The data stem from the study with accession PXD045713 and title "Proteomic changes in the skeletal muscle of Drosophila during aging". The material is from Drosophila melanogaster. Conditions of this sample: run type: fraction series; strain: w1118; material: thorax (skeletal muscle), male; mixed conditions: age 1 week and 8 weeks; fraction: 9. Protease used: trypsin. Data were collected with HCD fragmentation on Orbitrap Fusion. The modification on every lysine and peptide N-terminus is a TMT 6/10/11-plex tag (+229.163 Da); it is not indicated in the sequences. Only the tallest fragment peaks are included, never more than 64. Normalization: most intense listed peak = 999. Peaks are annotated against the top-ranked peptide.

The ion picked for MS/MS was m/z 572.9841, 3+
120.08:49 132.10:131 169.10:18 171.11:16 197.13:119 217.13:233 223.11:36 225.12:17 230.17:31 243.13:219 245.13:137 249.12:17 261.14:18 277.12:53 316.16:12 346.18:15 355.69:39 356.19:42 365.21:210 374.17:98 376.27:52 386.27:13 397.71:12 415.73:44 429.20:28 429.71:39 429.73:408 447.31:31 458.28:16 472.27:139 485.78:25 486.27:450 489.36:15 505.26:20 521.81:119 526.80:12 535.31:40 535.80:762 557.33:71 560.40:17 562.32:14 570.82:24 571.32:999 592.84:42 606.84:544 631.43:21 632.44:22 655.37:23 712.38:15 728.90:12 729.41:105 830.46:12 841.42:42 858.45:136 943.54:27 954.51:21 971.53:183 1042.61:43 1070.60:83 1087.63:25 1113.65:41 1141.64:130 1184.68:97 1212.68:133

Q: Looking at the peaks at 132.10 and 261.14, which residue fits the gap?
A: The observed gap, 129.04, agrees with the residue mass of glutamate (E), 129.04.

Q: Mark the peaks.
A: 571.32 is b(8)++, 535.80 is b(7)++, 606.84 is b(9)++, 486.27 is b(6)++, 429.73 is b(5)++, 217.13 is int(PF-CO), 243.13 is y(2)-H2O, 365.21 is b(4)++, 971.53 is b(6), 245.13 is int(PF), 858.45 is b(5), 1212.68 is b(9), 132.10 is y(1), 1141.64 is b(8), 729.41 is b(4), 374.17 is int(PFE), 1184.68 is a(9), 1070.60 is b(7), 277.12 is int(FE), 120.08 is immonium F, 1042.61 is a(7), 841.42 is b(5)-NH3, 1113.65 is a(8), 230.17 is tag ion, 943.54 is a(6), 655.37 is b(10)++, 954.51 is b(6)-NH3, 505.26 is y(4), 261.14 is y(2), 169.10 is int(AP), 249.12 is int(FE-CO), 171.11 is int(VA), 712.38 is b(4)-NH3, 562.32 is b(8)-H2O++, 386.27 is b(1), 728.90 is b(11)++, 830.46 is a(5), 526.80 is b(7)-H2O++, 316.16 is int(APF)

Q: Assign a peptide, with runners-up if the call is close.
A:
1) REVDEIVAAPFEL (almost certain)

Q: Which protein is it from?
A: Probable 2-oxoadipate dehydrogenase complex component E1 homolog (Oadh, Q9VA02), residues 907 to 919.

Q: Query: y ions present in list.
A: y1, y2 and y4.

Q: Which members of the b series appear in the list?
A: b1, b4, b5, b6, b7, b8, b9, b10 and b11.

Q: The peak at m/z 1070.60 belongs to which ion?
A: The peak at m/z 1070.60 is b(7): the first 7 residues (REVDEIV), charge 1+.